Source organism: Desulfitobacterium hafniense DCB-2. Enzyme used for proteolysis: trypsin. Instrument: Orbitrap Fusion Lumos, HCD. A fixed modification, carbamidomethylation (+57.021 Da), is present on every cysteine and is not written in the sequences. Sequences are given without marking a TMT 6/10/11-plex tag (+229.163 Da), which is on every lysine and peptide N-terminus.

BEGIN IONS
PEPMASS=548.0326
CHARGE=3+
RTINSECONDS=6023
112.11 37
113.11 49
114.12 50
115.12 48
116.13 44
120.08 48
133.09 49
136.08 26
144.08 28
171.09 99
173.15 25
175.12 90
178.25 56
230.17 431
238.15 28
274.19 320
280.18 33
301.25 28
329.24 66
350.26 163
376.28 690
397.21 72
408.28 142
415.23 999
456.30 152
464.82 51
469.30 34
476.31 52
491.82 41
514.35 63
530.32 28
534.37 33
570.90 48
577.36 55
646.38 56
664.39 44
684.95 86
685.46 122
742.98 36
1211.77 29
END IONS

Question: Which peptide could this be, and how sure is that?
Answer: IKDIVLLDVR (prob. 0.99)

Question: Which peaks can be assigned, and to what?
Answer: y1 (175.12), whole tag (230.17), y2 (274.19), b3++ (408.28), b4-NH3++ (456.30), b4++ (464.82), b5++ (514.35), b6++ (570.90), b8++ (684.95), int KDIV (685.46)